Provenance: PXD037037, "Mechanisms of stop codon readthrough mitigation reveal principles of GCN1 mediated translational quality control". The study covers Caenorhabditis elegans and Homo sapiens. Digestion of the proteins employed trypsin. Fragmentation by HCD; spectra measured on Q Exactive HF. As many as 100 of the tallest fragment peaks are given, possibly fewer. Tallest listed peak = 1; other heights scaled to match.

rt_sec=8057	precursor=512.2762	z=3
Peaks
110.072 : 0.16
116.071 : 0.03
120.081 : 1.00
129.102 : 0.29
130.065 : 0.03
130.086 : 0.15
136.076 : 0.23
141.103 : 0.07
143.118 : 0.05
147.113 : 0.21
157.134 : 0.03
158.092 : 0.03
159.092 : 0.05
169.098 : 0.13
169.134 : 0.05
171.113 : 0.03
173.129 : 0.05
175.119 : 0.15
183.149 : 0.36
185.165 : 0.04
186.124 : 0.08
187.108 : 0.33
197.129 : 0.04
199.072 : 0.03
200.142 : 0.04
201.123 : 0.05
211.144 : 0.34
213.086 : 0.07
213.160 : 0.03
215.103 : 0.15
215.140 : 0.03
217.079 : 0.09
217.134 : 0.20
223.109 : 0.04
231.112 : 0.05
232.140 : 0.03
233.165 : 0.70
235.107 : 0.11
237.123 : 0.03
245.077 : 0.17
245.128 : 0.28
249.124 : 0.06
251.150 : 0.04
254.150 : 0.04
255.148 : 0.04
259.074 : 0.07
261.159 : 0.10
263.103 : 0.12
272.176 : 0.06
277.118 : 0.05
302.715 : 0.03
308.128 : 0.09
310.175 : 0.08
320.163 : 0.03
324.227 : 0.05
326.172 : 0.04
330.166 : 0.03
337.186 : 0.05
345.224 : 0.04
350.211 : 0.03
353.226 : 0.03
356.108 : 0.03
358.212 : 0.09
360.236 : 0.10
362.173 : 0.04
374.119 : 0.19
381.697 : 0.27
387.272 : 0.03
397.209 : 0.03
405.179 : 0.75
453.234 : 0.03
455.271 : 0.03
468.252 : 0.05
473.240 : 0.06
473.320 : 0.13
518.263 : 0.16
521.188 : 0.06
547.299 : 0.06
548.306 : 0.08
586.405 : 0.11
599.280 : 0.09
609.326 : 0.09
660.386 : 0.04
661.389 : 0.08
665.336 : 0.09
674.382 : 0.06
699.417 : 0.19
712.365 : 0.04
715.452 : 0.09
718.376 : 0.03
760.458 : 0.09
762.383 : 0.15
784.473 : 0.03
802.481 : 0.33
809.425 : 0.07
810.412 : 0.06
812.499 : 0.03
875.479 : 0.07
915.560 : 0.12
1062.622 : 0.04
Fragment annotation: [(147.113, "y1 +K"), (360.236, "y3 +GR"), (473.320, "y4 +I"), (586.405, "y5 +I"), (715.452, "y6 +E"), (802.481, "y7 +S"), (915.560, "y8 +I"), (1062.622, "y9 +F"), (718.376, "y12++ +DEE"), (215.103, "b2 +VD"), (129.102, "y1-H2O"), (130.086, "y1-NH3"), (784.473, "y7-H2O"), (187.108, "a2"), (330.166, "int ISE"), (356.108, "int DEE-H2O"), (374.119, "int DEE"), (521.188, "int DEEF"), (120.081, "immonium F")]
Candidate: VDEEFISEIIGRK (confidence 0.99)
Modified residues: none | Mass error: +1.9 ppm | Intensity explained: 31% | Bonds covered: 10 of 12 | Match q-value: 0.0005 | Organism: Caenorhabditis elegans
Probable second peptide in the scan: FDVLC[Carbamidomethyl]VIR (2+), giving y1 175.119, b2 263.103, b3 362.173, y3 387.272, y4 547.299, y5 660.386